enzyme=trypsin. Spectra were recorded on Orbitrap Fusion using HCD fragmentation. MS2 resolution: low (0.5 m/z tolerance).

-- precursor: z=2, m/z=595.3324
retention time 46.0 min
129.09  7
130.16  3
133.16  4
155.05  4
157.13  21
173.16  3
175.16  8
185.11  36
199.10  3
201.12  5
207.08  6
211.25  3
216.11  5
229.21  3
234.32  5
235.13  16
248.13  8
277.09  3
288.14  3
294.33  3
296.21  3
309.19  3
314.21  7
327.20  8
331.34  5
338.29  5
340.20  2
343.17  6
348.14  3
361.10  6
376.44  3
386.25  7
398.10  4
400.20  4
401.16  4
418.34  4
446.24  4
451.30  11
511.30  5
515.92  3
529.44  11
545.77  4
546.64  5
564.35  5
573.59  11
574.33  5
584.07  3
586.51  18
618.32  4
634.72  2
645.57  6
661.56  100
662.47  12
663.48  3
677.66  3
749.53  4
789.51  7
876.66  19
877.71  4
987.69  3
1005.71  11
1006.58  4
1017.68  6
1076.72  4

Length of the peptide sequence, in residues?
Its length is 10 residues.

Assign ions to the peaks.
y1 (175.16), y2 (338.29), y3 (451.30), y4 (564.35), y5 (661.56), y6 (789.51), y7 (876.66), y8 (1005.71), y9 (1076.72), b2 (185.11), b3 (314.21), b4 (401.16), b5 (529.44), b3-H2O (296.21), b5-H2O (511.30), a2 or y1-H2O (157.13), prec-H2O^2+ (586.51), y5 isotope (662.47), y7 isotope (877.71), y8 isotope (1006.58)

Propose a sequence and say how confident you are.
1. LAESQPILYR - very high